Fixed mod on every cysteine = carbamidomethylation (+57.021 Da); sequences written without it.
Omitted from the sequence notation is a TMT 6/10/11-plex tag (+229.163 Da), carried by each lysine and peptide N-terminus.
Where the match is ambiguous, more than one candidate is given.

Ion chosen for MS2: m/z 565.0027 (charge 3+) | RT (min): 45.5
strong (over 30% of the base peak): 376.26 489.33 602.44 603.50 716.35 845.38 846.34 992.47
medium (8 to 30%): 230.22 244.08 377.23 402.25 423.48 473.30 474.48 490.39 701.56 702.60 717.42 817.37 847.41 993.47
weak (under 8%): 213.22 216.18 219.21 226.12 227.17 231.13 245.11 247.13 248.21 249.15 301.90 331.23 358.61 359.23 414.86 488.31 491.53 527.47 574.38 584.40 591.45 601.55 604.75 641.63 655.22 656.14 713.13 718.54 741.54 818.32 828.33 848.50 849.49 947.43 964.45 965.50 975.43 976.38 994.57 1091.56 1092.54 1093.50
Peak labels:
y1 +K: 376.26
y2 +L: 489.33
y3 +L: 602.44
y4 +V: 701.56
b1 +T: 331.23
b2 +A: 402.25
b3 +A: 473.30
b5 +EN: 716.35
b6 +E: 845.38
b6 2+: 423.48
b7 +F: 992.47
b7-NH3: 975.43
a6: 817.37
y1 13C: 377.23
b3 13C: 474.48
y2 13C: 490.39
y3 13C: 603.50
y4 13C: 702.60
b5 13C: 717.42
b6 13C: 846.34
b7-NH3 13C: 976.38
b7 13C: 993.47
Suggested sequence: TAAENEFVLLK
Estimated probability: 99%
Mods: only the fixed ones
Calculated monoisotopic mass: 1691.9864 Da
Matched intensity: 79%
Order taken from the database: E4-N5

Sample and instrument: The analysed material came from Mus musculus. Enzymatic digestion was performed using trypsin. Analysis was carried out on Orbitrap Eclipse. Fragments were measured at unit resolution, so match them within 0.5 m/z.